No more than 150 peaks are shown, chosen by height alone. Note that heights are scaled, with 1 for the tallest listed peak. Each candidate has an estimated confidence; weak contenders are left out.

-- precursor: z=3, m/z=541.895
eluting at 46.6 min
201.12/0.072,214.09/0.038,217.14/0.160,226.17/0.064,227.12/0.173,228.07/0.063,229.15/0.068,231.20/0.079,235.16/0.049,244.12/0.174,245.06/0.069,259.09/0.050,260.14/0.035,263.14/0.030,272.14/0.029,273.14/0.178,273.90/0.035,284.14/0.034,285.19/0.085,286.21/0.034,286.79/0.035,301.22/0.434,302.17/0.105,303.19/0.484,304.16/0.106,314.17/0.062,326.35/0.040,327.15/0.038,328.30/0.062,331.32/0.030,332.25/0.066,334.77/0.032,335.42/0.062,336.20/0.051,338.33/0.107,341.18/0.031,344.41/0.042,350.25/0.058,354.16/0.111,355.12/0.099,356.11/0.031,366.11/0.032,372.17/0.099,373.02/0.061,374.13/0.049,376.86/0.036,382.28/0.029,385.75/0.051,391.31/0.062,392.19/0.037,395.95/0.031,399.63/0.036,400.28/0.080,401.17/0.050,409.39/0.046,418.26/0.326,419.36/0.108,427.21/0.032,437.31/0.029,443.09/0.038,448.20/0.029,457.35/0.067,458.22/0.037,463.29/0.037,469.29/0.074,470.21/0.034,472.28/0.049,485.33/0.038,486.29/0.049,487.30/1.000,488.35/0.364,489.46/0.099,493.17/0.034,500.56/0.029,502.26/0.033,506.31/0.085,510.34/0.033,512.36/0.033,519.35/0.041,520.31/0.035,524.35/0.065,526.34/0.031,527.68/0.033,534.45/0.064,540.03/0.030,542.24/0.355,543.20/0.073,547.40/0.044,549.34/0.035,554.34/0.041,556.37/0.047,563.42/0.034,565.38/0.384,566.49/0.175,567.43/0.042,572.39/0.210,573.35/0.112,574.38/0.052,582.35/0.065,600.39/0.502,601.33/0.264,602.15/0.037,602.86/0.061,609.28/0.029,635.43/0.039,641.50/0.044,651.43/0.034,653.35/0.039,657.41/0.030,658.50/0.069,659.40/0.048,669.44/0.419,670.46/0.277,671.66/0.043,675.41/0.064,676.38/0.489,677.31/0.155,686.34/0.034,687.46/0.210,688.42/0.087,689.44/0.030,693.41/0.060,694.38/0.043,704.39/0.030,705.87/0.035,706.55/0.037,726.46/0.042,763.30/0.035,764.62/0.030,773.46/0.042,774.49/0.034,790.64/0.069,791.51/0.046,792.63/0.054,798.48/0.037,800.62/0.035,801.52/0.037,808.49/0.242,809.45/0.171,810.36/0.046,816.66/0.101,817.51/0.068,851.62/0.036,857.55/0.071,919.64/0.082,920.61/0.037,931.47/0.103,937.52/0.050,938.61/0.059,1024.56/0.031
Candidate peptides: {"HYADISEDQFDFH": "99%"}
Chemical formula: C73H94N18O25; Matched intensity: 49%; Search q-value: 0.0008; Precursor neutral mass: 1622.663 Da; Order not shown by the fragments: H1-Y2, F12-H13
Matched peaks:
303.19	y2
418.26	y3
565.38	y4
693.41	y5
808.49	y6
937.52	y7
1024.56	y8
301.22	b2
372.17	b3
487.30	b4
244.12	b4++
600.39	b5
687.46	b6
931.47	b8
285.19	y2-H2O
676.38	y5-NH3
354.16	b3-H2O
669.44	b6-H2O
273.14	a2
572.39	a5
419.36	y3 isotope
488.35	b4 isotope
566.49	y4 isotope
601.33	b5 isotope
677.31	y5-NH3 isotope
688.42	b6 isotope

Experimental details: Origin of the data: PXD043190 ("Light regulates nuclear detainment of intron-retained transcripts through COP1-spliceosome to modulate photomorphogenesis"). The sample analysed here came from Arabidopsis thaliana. Digested with trypsin. Instrument = Orbitrap Fusion; fragmentation = HCD. Fragment m/z values are accurate only to about 0.5.